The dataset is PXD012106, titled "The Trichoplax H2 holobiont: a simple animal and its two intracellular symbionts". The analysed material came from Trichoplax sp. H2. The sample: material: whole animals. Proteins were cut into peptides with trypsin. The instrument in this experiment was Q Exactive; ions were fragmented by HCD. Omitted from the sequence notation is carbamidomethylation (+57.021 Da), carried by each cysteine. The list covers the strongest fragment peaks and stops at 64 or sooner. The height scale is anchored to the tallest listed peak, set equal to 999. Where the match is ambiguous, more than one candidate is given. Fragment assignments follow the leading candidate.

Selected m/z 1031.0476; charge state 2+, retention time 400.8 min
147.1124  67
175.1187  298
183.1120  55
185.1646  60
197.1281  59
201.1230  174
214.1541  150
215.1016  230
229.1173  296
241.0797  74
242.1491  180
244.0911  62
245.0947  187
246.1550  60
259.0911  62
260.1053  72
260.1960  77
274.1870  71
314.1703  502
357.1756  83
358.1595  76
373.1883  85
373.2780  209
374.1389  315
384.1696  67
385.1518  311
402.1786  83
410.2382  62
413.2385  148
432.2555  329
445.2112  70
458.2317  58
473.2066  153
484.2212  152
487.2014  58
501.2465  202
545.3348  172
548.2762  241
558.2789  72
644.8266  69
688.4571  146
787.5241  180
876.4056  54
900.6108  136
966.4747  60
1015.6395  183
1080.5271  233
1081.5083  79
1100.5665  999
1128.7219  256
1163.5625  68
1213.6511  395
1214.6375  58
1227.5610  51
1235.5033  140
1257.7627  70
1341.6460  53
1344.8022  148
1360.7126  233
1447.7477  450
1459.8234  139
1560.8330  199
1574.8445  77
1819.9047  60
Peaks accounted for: y11 at 1100.5665, y14 at 1447.7477, y12 at 1213.6511, b3-NH3 at 385.1518, y1 at 175.1187, internal LD at 229.1173, y6 at 548.2762, y13 at 1360.7126, b4 at 501.2465, y15 at 1560.8330, b2 at 242.1491, internal IS at 201.1230, b4-NH3 at 484.2212, a2 at 214.1541, internal LCV at 373.1883, b3 at 402.1786, internal CV at 260.1053, b3-H2O at 384.1696, internal IS-H2O at 183.1120
Peptide candidates:
1) QLCVISFLPNILDTGASGR, 99%
Formula: C90H149N25O28S | Precursor error: +4.0 ppm | Share of listed intensity explained: 45% | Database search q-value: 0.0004 | Neutral mass: 2060.081 Da | Order not fixed by the main ion series: Q1-L2, P9-D13, T14-G18